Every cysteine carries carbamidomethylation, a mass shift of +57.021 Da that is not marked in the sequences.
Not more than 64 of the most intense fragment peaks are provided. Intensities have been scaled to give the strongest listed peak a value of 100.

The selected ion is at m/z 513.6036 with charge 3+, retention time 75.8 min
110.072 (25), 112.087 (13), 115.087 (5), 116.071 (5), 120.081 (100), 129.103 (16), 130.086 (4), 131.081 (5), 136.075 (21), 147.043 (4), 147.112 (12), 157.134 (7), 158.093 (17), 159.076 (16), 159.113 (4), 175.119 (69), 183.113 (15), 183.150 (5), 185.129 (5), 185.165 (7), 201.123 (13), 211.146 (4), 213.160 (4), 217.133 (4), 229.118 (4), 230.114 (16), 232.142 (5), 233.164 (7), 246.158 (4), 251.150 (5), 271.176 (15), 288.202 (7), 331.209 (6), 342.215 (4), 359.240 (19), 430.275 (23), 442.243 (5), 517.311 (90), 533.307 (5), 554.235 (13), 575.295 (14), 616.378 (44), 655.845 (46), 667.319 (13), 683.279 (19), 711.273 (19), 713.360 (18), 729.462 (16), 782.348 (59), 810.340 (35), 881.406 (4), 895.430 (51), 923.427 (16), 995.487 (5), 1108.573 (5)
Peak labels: no ion series assigned
Assignment: no confident match
Precursor neutral mass: 1537.789 Da

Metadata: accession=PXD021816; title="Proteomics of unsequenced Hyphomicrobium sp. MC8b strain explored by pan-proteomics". The sample originates from Hyphomicrobium sp. MC8b. Sample details: strain: MC8b; material: cells; medium: mineral minimal medium; time: exponential phase; genome: PRJEB40967. Enzyme: trypsin. Acquired on Q Exactive HF.